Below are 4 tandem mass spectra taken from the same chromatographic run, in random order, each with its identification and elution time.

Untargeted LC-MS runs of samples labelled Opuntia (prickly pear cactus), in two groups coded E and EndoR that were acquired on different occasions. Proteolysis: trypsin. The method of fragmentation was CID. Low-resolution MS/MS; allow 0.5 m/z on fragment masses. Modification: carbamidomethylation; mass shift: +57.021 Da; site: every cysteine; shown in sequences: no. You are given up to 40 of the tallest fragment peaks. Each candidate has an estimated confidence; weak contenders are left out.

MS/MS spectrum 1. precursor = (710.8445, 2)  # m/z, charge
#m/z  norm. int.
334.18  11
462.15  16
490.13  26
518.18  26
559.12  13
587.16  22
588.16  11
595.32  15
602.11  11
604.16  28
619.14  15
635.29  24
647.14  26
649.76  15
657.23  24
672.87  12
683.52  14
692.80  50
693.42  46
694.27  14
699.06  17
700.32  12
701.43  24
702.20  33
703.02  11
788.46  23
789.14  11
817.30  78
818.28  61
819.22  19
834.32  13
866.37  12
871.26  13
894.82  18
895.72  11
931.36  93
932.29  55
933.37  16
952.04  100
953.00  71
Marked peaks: y5 (518.18), y6 +T (619.14), y8 +PT (817.30), y9 +N (931.36), b3 +FAD (334.18), b5 +GV (490.13), b6 +N (604.16), b6-NH3 (587.16), a5 (462.15), precursor-H2O++ (702.20), b6-NH3 M+1 (588.16), y9 M+1 (932.29)
Putative peptide: FADGVNPTTGNATR
How sure: firm
Recorded at 29.0 min

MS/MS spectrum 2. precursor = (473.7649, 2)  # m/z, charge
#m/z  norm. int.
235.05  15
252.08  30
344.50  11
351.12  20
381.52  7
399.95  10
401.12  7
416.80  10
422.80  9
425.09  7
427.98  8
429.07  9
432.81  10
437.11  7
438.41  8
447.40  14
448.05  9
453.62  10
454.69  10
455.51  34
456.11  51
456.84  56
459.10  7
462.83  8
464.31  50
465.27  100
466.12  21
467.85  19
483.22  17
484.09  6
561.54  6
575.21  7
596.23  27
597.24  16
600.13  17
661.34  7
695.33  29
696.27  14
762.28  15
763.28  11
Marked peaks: y4 (483.22), y5 +L (596.23), y6 +V (695.33), y7++ +H (416.80), b2 +NH (252.08), b3 +V (351.12), b4 +L (464.31), b2-NH3 (235.05), y4 M+1 (484.09), y6 M+1 (696.27)
Putative peptide: NHVLPNPR
How sure: firm
Recorded at 18.4 min

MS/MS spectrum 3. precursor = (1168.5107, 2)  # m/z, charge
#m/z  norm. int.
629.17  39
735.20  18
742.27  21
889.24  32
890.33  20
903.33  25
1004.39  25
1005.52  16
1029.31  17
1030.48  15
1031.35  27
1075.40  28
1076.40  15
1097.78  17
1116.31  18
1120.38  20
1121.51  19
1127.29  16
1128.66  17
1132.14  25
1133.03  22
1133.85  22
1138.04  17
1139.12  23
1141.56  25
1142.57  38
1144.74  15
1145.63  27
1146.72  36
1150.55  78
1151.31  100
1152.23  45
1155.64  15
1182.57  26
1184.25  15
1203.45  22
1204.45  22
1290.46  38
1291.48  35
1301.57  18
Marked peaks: y4 (629.17), y5 +L (742.27), y6 +F (889.24), y7 +D (1004.39), y8 +A (1075.40), y10 +GA (1203.45), y11 +S (1290.46), b8-NH3 (1029.31), b9-NH3 (1116.31), y6 M+1 (890.33), y7 M+1 (1005.52), y8 M+1 (1076.40), y11 M+1 (1291.48)
Putative peptide: FQFECGNYSGAADFLYQYR
How sure: firm
Recorded at 74.8 min

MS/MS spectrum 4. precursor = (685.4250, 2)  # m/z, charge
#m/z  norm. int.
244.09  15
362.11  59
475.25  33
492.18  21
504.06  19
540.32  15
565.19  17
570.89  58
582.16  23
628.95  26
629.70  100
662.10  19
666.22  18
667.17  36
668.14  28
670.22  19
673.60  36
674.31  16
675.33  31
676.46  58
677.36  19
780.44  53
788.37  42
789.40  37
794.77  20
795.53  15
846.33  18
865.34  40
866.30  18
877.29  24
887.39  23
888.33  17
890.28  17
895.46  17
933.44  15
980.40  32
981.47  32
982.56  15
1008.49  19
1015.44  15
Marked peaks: y3 +SQK (362.11), y4 +I (475.25), y6 +TV (675.33), y7 +L (788.37), y8 +V (887.39), y9 +Q (1015.44), y12++ +GIA (628.95), b6 (582.16), b9 +LTV (895.46), b10 +I (1008.49), b6-NH3 (565.19), precursor-H2O++ (676.46)
Putative peptide: LGIAQVLTVISQK
How sure: firm
Recorded at 75.4 min